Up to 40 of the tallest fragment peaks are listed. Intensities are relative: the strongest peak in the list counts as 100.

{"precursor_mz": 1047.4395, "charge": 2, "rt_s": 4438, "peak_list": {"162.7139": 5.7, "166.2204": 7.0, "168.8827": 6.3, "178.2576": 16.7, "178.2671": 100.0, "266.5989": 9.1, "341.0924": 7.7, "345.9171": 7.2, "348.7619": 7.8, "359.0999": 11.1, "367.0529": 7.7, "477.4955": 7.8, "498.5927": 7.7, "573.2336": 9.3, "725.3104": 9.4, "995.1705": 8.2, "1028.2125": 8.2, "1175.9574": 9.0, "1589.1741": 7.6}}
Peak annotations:
y6	725.3104
b3 +[Gln->pyro-Glu]-QSC[Carbamidomethyl]	359.0999
b5 +IT	573.2336
b3-H2O	341.0924
Ranked matches: {"[Gln->pyro-Glu]-QSC[Carbamidomethyl]ITEQTQYFFDNDSK": "60%"}

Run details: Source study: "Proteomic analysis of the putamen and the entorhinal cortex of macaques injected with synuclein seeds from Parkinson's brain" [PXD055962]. Sample details: organism: Papio (baboon). Cleavage enzyme: trypsin. MS/MS on Orbitrap Fusion Lumos, fragmentation by HCD.